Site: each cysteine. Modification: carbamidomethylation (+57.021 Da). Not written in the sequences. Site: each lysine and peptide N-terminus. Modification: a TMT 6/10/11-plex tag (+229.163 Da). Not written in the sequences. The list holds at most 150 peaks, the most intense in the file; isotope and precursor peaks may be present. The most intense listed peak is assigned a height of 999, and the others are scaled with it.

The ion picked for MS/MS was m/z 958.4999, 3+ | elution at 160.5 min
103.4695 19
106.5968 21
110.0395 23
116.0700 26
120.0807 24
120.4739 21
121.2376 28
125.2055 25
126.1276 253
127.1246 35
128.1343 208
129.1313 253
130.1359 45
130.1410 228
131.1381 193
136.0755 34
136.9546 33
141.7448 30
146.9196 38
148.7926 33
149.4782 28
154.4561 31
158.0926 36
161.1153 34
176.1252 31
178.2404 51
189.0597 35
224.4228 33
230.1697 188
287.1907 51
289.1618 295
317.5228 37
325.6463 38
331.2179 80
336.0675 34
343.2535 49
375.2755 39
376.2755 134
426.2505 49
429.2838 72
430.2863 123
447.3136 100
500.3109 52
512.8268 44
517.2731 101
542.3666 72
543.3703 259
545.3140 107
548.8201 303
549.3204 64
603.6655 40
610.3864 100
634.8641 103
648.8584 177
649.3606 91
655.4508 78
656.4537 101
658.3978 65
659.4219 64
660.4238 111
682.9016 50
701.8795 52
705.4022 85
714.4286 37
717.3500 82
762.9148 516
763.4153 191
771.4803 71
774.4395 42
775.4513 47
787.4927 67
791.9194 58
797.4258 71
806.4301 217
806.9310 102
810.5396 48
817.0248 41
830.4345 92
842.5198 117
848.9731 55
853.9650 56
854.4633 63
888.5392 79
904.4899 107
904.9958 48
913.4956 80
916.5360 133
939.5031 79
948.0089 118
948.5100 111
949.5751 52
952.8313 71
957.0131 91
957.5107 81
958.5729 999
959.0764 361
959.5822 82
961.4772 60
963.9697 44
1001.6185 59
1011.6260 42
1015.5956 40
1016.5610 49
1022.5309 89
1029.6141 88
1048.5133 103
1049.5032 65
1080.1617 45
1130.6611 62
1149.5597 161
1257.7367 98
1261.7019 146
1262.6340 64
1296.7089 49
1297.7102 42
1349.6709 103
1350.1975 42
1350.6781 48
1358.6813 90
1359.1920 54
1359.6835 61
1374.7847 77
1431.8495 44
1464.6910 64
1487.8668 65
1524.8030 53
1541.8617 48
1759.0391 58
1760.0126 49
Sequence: GALRPGSLDAEIDSLTSMLAELDGGR
Assignment confidence: confident, 99%
Alternatives: -
Mods: only the fixed ones | Precursor mass error: -0.9 ppm | Backbone bonds with an ion: 14 of 25 | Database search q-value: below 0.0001 | Protein match: LIM zinc-binding domain-containing protein (TRIP6, A0ABI7W8S2) | Residues the ladder does not order: A2-D9, A10-E11, A20-E21, L22-D23
Annotated peaks: 289.1618 [y3], 517.2731 [y5], 717.3500 [y7], 830.4345 [y8], 961.4772 [y9], 1048.5133 [y10], 1149.5597 [y11], 1262.6340 [y12], 1349.6709 [y13], 1464.6910 [y14], 287.1907 [b1], 548.8201 [b9++], 1296.7089 [b11], 648.8584 [b11++], 705.4022 [b12++], 762.9148 [b13++], 806.4301 [b14++], 913.4956 [b16++], 1022.5309 [b18++], 1350.1975 [b25++], 158.0926 [y1-NH3], 610.3864 [b4-NH3], 426.2505 [b7-NH3++], 797.4258 [b14-H2O++], 853.9650 [b15-H2O++], 904.4899 [b16-H2O++], 948.0089 [b17-H2O++], 952.8313 [prec-NH3+++], 230.1697 [tag ion], 126.1276 [reporter ion], 127.1246 [reporter ion], 128.1343 [reporter ion], 129.1313 [reporter ion], 130.1359 [reporter ion], 130.1410 [reporter ion], 131.1381 [reporter ion], 549.3204 [b9++ M+1], 649.3606 [b11++ M+1], 763.4153 [b13++ M+1], 806.9310 [b14++ M+1], 854.4633 [b15-H2O++ M+1], 904.9958 [b16-H2O++ M+1], 948.5100 [b17-H2O++ M+1], 1297.7102 [b11 M+1], 1350.6781 [y13 M+1]

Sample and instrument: Sample species: Felis catus. Sample details: material: kidney medulla. The protease here was trypsin. The spectra were recorded on Orbitrap Fusion Lumos.